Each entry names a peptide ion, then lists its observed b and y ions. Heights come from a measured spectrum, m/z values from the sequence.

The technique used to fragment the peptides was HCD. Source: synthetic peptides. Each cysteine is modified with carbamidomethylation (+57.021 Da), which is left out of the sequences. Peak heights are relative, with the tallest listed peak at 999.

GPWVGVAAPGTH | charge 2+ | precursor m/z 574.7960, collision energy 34
[
155.081, 300 b2
156.077, 220 y1
257.124, 70 y2
314.146, 30 y3
341.161, 500 b3
411.199, 999 y4
440.229, 70 b4
482.236, 160 y5
497.251, 30 b5
553.273, 100 y6
596.319, 10 b6
652.341, 40 y7
709.363, 290 y8
808.431, 90 y9
994.510, 30 y10
]

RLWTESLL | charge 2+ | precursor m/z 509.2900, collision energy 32
[
132.102, 390 y1
245.186, 110 y2
270.192, 40 b2
387.201, 50 b6^2+
456.272, 90 b3
557.319, 140 b4
686.362, 390 b5
773.394, 999 b6
886.478, 460 b7
]

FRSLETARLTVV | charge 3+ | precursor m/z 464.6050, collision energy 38
[
118.086, 999 y1
217.155, 89 y2
304.177, 149 b2
391.209, 134 b3
481.264, 910 b8^2+
504.293, 179 b4
537.806, 224 b9^2+
544.819, 30 y10^2+
587.388, 30 y5
588.330, 969 b10^2+
633.336, 224 b5
637.864, 119 b11^2+
734.383, 60 b6
759.472, 104 y7
805.420, 75 b7
1175.653, 45 b10
]